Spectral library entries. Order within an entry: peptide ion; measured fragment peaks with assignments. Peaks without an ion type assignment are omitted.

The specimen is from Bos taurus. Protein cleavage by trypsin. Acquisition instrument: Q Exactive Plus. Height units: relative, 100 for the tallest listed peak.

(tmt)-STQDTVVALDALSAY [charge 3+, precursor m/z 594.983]
-----
(136.075, 100) "imm(Y)"
(230.170, 51) "intact tag"
(182.080, 47) "y1"
(861.455, 37) "b6"
(762.379, 33) "b5"
(744.371, 33) "b5-H2O"
(300.154, 27) "internal-ALD"
(661.333, 26) "b4"
(418.246, 14) "b2"
(960.517, 13) "b7"
(317.202, 13) "b1"
(546.306, 12) "b3"
(272.159, 8) "internal-ALS"
-----
Certainty: confident, 99%

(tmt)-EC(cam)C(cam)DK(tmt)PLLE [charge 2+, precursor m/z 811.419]
-----
(230.170, 100) "intact tag"
(794.299, 45) "b4"
(681.352, 22) "b7²⁺"
(576.281, 22) "b5²⁺"
(828.538, 20) "y5"
(737.892, 18) "b8²⁺"
(359.212, 13) "b1"
(624.808, 9) "b6²⁺"
(331.217, 7) "a1"
(802.417, 6) "precursor-H2O²⁺"
(1263.620, 6) "y8"
(519.244, 4) "b2"
(261.145, 4) "y2"
(568.404, 4) "internal-K(tmt)PL"
(471.280, 3) "y4"
(679.269, 3) "b3"
(1151.547, 3) "b5"
(943.571, 2) "y6"
(148.060, 2) "y1"
(133.043, 2) "imm(C(cam))"
(651.279, 2) "a3"
-----
Certainty: confident, 99%

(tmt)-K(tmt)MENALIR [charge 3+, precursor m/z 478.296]
-----
(230.170, 100) "intact tag"
(175.119, 78) "y1"
(516.798, 37) "b5²⁺"
(481.279, 35) "b4²⁺"
(573.339, 21) "b6²⁺"
(158.092, 19) "y1-NH3"
(112.087, 9) "imm(R-NH3)"
(271.176, 8) "y2-NH3"
(846.448, 7) "y7"
(586.366, 7) "y5"
(424.257, 7) "b3²⁺"
(294.216, 6) "b1²⁺"
(288.202, 5) "y2"
(359.737, 3) "b2²⁺"
-----
Certainty: confident, 99%

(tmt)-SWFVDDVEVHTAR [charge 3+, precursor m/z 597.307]
-----
(230.170, 100) "intact tag"
(110.071, 56) "imm(H)"
(650.346, 53) "b3"
(120.081, 38) "imm(F)"
(979.469, 38) "b6"
(503.280, 37) "b2"
(484.261, 31) "y4"
(317.201, 28) "b1"
(175.119, 28) "y1"
(583.330, 26) "y5"
(712.371, 23) "y6"
(347.203, 21) "y3"
(622.354, 16) "a3"
(242.634, 15) "y4²⁺"
(1041.490, 12) "y9"
(864.443, 12) "b5"
(475.285, 12) "a2"
(239.113, 11) "internal-HT"
(749.417, 11) "b4"
(811.438, 9) "y7"
(237.134, 9) "internal-VH"
(233.629, 8) "y4-H2O²⁺"
(102.055, 8) "imm(E)"
(246.155, 8) "y2"
(187.107, 8) "internal-VD-CO"
(158.092, 7) "y1-NH3"
(330.129, 7) "internal-VDD"
(215.102, 7) "internal-VD"
(694.361, 7) "y6-H2O"
(159.091, 6) "imm(W)"
(201.123, 6) "internal-VE-CO"
(467.233, 6) "y4-NH3"
(926.464, 6) "y8"
(366.177, 5) "internal-EVH"
(1207.582, 5) "b8"
(289.205, 5) "a1"
(292.168, 4) "y5²⁺"
(229.118, 4) "internal-VE"
(1078.534, 4) "b7"
(231.061, 4) "internal-DD"
(145.097, 3) "internal-TA-CO"
(406.222, 3) "y7²⁺"
(466.252, 3) "y4-H2O"
(347.686, 3) "y6-H2O²⁺"
(348.167, 3) "internal-EVH-H2O"
(338.182, 3) "internal-VHT"
(330.175, 3) "y3-NH3"
(173.092, 3) "internal-TA"
(112.087, 3) "imm(R-NH3)"
(283.163, 3) "y5-H2O²⁺"
(209.140, 3) "internal-VH-CO"
(203.066, 3) "internal-DD-CO"
(1140.557, 2) "y10"
-----
Certainty: confident, 99%

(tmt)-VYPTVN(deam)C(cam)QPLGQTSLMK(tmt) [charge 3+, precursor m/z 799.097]
-----
(230.170, 100) "intact tag"
(376.275, 38) "y1"
(507.315, 23) "y2"
(492.301, 22) "b2"
(904.497, 14) "b6"
(329.238, 14) "b1"
(690.401, 13) "b4"
(136.075, 13) "imm(Y)"
(1192.585, 11) "b8"
(707.433, 11) "y4"
(808.484, 11) "y5"
(789.473, 10) "b5"
(620.400, 8) "y3"
(133.043, 7) "imm(C(cam))"
(993.550, 7) "y7"
(672.390, 7) "b4-H2O"
(301.241, 6) "a1"
(101.071, 6) "imm(Q)"
(396.223, 4) "internal-QPLG"
(793.092, 4) "precursor-H2O³⁺"
(1064.524, 4) "b7"
(413.204, 4) "internal-PTVN(deam)"
(1164.593, 4) "a8"
(790.462, 4) "y5-H2O"
(268.165, 3) "internal-PLG"
(602.347, 3) "y9²⁺"
(771.466, 3) "b5-H2O"
(976.532, 3) "y7-NH3"
(404.122, 3) "internal-N(deam)C(cam)Q"
(761.473, 3) "a5"
-----
Certainty: confident, 99%